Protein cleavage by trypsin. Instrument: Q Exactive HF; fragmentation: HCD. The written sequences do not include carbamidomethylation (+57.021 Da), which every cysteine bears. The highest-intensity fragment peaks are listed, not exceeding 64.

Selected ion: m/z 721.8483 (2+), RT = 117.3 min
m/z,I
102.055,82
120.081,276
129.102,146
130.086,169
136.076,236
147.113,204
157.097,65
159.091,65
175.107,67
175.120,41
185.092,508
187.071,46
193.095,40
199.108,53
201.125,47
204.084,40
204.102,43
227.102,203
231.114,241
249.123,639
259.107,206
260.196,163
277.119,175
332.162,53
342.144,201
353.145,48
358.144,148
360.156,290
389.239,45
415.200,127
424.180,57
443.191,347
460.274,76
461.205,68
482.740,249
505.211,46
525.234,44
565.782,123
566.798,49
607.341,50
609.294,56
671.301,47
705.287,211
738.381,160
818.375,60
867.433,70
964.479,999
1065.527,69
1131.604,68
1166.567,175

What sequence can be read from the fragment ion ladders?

The neutral mass of the precursor (m/z 721.8483, 2+) is 1441.682 Da.

The y series is read from the C-terminus and starts from water plus a proton (19.018):
y1 147.113: +128.095 = K
y2 260.196: +113.083 = L/I
y3 389.239: +129.043 = E
y4 460.274: +71.035 = A
y5 607.341: +147.067 = F
y6 738.381: +131.040 = M
y7 867.433: +129.052 = E
y8 964.479: +97.046 = P
y9 1065.527: +101.048 = T
y10 1166.567: +101.040 = T
Subtract the last y ion from the whole peptide (MH+): 276.12 = a gap that may be E + F (this step gives no order)

Result: (276.12 Da)TTPEMFAELK, incomplete where a mass is shown. Any L could be I.

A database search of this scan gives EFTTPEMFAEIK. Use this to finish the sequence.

276.12: EF, 276.111 by calculation
Whole peptide: calculated 1441.680 Da, measured 1441.682.

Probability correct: 99%
Marked peaks: 147.11 -> y1, 260.20 -> y2, 389.24 -> y3, 460.27 -> y4, 607.34 -> y5, 738.38 -> y6, 867.43 -> y7, 964.48 -> y8, 482.74 -> y8^2, 1065.53 -> y9, 1166.57 -> y10, 277.12 -> b2, 129.10 -> y1-H2O, 130.09 -> y1-NH3, 259.11 -> b2-H2O, 360.16 -> b3-H2O, 461.21 -> b4-H2O, 102.06 -> a1, 249.12 -> a2, 199.11 -> internal TP, 227.10 -> internal PE, 358.14 -> internal PEM, 505.21 -> internal PEMF, 705.29 -> internal PEMFAE, 120.08 -> immonium F